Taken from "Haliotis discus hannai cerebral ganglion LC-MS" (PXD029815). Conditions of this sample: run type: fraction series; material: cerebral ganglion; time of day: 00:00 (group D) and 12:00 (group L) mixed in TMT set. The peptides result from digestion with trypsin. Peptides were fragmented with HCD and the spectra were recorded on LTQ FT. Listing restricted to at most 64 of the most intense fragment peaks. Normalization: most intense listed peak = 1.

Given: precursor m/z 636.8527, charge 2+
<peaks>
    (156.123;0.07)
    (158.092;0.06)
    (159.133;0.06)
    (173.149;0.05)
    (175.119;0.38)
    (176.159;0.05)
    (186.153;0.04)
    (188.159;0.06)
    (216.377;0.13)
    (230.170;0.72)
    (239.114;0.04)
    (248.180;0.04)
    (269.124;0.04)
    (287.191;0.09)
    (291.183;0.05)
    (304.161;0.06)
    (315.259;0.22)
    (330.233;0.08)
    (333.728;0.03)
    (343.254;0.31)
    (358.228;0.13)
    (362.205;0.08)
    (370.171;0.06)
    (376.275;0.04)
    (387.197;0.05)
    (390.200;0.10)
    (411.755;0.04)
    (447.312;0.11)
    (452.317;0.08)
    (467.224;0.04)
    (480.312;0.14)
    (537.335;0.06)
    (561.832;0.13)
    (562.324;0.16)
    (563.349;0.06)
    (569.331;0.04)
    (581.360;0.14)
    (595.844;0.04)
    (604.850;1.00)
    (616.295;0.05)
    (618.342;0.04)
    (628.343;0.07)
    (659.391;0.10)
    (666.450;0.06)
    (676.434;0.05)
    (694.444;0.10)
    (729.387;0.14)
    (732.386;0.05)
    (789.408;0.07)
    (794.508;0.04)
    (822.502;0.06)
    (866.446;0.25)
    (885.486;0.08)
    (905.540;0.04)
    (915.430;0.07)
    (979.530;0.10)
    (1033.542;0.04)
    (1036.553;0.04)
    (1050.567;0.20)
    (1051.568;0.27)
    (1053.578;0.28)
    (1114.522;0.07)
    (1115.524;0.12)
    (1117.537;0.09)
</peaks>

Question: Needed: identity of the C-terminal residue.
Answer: R, arginine.

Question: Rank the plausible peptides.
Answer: {"[TMT6plex]-LHTIQM[Oxidation]ER": "99%"}

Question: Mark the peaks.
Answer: parent-64^2+ = 604.850; tag ion = 230.170; y1 = 175.119; b1 = 343.254; y7-64 = 866.446; a1 = 315.259; b2 = 480.312; b3 = 581.360; y6-64 = 729.387; b4 = 694.444; a2 = 452.317; y5-64 = 628.343; b5 = 822.502; y2 = 304.161; y1-17 = 158.092; a4 = 666.450; b3-18 = 563.349; b4-18 = 676.434; y3-64 = 387.197; b5^2+ = 411.755; a5 = 794.508; b6-64 = 905.540